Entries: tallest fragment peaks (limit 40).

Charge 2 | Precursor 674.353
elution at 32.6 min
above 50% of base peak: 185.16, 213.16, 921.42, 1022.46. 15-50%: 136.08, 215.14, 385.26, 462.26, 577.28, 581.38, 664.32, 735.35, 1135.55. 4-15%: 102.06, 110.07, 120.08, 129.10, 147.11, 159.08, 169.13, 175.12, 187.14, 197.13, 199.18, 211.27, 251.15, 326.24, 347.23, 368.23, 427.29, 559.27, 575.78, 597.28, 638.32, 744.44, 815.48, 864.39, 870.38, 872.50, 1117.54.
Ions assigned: b2 (213.16), y10 (1022.46), a2 (185.16), y9 (921.42), y11 (1135.55), y7 (735.35), y6 (664.32), y4 (462.26), int(LT) (215.14), y5 (577.28), int(LT-CO) (187.14), y8 (864.39), b3 (326.24), y3 (347.23), y1 (147.11), y5-H2O (559.27), E immonium (102.06), b4 (427.29), y1-H2O (129.10), y11-H2O (1117.54), int(TG) (159.08), int(LT-H2O) (197.13)
Rank 1: VLLTGEASN[+0.9840]DTVK, near certain, 99%
Modified residues: deamidation on N9; Chemical formula: C57H98N14O23; Calculated mass: 1346.6929 Da; Explained intensity: 75%; Cleavages seen: 10 of 12; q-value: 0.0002; From protein: BON domain-containing protein (H16_A3577, Q0K5T6); Residues the ladder does not order: V1-L2, T11-V12

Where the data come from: The biological material was derived from Cupriavidus necator H16. Recorded for this sample: strain: H16 (DSM 428); genome: GCA_000009285.2; material: whole cells; setting: chemostat steady state; medium: minimal medium, ammonium limitation (fructose carbon source); dilution rate: 0.20 per hour. Cleaved with trypsin. Instrument: Q Exactive HF, HCD.